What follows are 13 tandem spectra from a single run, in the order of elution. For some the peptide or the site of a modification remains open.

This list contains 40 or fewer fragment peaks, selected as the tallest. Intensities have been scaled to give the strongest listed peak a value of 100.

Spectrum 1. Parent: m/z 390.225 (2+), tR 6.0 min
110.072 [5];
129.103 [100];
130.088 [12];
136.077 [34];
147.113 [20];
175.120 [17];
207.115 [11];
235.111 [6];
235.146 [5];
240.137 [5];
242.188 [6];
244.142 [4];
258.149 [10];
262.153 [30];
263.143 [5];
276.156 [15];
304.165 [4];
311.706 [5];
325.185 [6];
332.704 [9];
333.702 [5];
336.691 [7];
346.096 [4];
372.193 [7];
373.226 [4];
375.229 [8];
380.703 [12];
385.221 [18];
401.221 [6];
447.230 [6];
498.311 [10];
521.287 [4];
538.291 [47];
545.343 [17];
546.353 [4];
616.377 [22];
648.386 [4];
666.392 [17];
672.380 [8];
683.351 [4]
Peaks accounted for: y2 at 262.153, y5 at 545.343, y1 at 175.120, a2 at 207.115, y3 at 375.229, b2 at 235.111, y2-18 at 244.142
Possible peptides:
- FSGLLSR [65%]

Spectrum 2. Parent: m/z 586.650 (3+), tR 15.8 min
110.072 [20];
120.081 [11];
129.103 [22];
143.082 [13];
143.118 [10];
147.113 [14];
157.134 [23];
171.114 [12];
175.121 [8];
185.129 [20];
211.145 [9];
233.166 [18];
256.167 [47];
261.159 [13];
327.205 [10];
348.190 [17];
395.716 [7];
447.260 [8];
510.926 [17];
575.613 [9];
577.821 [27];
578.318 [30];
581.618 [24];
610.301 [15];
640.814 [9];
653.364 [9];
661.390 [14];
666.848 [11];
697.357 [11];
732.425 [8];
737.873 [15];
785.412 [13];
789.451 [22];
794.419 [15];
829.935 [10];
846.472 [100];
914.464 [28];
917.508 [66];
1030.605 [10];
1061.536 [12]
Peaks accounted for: y1-18 at 129.103, y1 at 147.113, y2 at 261.159, y17^2 at 829.935, y4 at 447.260
Possible peptides:
- VLGADAVNIGVSQSSVNK [35%]
- VALGADHGGYELKEAVK at M+1 [20%]
The evidence is split between these peptides.
Probably mixed in: AALAGGATLVSGGK (2+, m/z 586.84): b2 at 143.082, b3 at 256.167, b4 at 327.205, y4 at 348.190, y7 at 661.390, y8 at 732.425, y9 at 789.451, y10 at 846.472, y11 at 917.508

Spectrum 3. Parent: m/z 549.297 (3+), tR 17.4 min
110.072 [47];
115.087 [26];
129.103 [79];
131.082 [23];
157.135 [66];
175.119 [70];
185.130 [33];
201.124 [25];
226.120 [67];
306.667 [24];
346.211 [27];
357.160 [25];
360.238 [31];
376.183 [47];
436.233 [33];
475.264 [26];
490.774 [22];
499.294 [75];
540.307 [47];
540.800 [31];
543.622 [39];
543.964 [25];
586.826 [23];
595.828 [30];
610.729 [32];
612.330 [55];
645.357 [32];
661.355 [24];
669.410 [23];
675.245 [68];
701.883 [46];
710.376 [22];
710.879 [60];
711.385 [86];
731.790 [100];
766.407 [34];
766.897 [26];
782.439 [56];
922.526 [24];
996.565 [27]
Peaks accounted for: -
Possible peptides: unknown

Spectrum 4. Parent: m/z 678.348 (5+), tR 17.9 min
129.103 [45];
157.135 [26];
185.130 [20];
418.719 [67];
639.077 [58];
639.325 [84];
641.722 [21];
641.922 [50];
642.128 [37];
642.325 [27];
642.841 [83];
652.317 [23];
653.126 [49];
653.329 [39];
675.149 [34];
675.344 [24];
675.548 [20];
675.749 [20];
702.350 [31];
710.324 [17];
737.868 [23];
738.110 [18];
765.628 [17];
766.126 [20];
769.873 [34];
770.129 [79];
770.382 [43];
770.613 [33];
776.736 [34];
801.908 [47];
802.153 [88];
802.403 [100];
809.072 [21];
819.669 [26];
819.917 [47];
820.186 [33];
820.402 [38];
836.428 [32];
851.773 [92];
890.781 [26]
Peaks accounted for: -
Possible peptides: none found

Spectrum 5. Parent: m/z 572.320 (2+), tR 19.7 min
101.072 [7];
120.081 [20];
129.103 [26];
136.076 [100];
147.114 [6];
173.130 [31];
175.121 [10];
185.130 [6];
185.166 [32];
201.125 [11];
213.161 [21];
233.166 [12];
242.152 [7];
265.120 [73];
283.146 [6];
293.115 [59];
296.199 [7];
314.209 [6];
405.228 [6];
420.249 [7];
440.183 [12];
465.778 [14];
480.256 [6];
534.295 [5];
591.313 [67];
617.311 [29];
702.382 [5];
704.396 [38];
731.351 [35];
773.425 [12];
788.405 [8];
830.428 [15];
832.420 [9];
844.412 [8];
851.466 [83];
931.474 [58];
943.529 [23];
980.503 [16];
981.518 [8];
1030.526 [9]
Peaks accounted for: y8 at 931.474, y6 at 731.351, a2 at 185.166, y5 at 617.311, b2 at 213.161, y7 at 830.428, y1 at 175.121, y9 at 1030.526, b3-18 at 296.199, b3 at 314.209, y3 at 405.228
Possible peptides:
- IVTVNPDMVR [95%]
Probably mixed in: YEFIGNSSVK (2+, m/z 572.29): y1 at 147.114, b2 at 293.115, y4 at 420.249, b3 at 440.183, y5 at 534.295, y6 at 591.313, y7 at 704.396, y8 at 851.466, y9 at 980.503

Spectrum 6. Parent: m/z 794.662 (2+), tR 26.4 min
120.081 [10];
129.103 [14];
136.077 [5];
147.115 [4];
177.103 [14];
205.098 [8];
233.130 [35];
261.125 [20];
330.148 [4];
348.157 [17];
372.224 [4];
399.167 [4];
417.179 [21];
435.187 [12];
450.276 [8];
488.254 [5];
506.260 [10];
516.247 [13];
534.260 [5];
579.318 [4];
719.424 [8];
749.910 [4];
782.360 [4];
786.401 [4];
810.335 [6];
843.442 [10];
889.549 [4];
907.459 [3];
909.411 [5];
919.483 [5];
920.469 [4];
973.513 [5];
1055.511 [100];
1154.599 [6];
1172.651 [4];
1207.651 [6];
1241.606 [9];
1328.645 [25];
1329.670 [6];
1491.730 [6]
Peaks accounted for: -
Possible peptides: unidentified

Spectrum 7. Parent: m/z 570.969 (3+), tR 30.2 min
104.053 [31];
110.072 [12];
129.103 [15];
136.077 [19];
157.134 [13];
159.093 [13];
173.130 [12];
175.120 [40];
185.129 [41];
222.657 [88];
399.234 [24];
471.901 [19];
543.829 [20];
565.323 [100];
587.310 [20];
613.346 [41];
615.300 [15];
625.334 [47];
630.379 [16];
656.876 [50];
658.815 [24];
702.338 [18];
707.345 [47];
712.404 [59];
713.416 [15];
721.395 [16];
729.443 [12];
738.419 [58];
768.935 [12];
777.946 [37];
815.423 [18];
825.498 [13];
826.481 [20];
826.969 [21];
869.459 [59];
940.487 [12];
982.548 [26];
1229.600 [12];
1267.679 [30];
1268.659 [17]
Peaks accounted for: -
Possible peptides: unknown
Part of the spectrum fits: RLEPELMLVADRLR (3+, m/z 571.00): y1 at 175.120, b3 at 399.234, b5 at 625.334, b6 at 738.419, b7 at 869.459, b11 at 1267.679

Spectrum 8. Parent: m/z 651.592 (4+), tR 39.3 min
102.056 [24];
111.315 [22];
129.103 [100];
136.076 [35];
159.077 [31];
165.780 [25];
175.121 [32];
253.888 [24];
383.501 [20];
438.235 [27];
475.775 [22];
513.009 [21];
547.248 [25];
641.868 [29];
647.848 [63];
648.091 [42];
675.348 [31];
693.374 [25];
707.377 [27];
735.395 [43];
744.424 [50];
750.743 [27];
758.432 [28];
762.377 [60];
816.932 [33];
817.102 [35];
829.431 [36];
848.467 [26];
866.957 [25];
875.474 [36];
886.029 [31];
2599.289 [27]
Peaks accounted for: -
Possible peptides: unassigned

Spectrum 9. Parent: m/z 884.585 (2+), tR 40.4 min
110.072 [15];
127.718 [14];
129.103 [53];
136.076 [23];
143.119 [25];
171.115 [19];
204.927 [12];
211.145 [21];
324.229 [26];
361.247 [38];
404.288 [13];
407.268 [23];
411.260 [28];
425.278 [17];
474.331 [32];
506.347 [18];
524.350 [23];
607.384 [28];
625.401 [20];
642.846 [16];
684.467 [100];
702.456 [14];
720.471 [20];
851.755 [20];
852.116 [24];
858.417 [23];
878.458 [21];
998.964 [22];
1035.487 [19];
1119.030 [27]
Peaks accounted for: -
Possible peptides: no reliable match

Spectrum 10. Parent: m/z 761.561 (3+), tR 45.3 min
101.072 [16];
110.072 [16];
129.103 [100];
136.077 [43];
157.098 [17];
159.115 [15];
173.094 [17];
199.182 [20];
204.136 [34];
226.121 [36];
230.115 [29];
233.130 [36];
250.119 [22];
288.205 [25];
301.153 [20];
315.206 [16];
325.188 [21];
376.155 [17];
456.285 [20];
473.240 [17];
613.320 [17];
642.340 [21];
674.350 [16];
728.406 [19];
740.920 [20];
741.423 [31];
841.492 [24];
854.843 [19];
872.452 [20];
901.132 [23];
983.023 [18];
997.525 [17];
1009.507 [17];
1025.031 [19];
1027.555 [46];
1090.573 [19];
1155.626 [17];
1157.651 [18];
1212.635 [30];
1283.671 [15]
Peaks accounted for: -
Possible peptides: not identified

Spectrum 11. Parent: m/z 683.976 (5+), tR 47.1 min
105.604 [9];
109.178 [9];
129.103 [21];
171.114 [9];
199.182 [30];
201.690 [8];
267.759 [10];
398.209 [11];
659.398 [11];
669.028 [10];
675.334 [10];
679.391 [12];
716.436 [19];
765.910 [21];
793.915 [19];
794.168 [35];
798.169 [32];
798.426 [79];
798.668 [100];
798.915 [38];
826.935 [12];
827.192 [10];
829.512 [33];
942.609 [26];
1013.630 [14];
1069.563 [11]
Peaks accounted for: -
Possible peptides: no peptide assigned

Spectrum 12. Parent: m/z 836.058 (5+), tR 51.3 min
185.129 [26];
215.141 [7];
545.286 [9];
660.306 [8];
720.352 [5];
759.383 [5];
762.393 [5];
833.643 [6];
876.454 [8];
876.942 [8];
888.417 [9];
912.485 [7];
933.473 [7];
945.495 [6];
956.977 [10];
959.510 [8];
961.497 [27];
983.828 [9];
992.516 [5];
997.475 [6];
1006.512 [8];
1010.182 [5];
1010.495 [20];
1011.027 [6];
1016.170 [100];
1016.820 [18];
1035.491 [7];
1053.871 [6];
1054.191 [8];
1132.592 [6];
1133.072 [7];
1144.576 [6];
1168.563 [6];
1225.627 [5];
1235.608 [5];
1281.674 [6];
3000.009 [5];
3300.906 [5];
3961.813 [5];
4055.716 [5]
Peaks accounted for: y9-17 at 961.497, b2 at 185.129, y21^2 at 1132.592, y17^2 at 945.495, y18^2 at 1011.027
Possible peptides:
- LALAHK(ac)EADRVPIDNGGIVSGMHEAAYVKLTQFLGVDAK [60%]
Probably mixed in: IAIPSNGELLDAHFGRAQAFTVFEVDGNQAR (4+, m/z 836.69): y6 at 660.306, y8 at 888.417, y9 at 1035.491, y11 at 1235.608

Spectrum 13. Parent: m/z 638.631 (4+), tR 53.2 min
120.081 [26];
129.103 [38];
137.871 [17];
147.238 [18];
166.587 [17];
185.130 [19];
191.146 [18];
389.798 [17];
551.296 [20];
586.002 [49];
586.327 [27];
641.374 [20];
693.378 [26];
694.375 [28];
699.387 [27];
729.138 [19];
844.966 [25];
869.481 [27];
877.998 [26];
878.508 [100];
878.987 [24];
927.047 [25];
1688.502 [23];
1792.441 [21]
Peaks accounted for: y16^2 at 878.508, y1-18 at 129.103, b7 at 699.387, Imm-F at 120.081, y17^2 at 927.047
Possible peptides:
- KTGQQGVPVIDINGKIIVGFDKPK [60%]

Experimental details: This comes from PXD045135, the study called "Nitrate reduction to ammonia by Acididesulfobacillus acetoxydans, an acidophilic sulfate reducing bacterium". The sample was taken from Acididesulfobacillus acetoxydans. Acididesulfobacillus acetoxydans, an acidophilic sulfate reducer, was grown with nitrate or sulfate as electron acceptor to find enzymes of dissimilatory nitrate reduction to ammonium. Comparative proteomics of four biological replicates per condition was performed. Proteolytic enzyme: trypsin. Spectra were recorded on Orbitrap Exploris 480 using HCD fragmentation.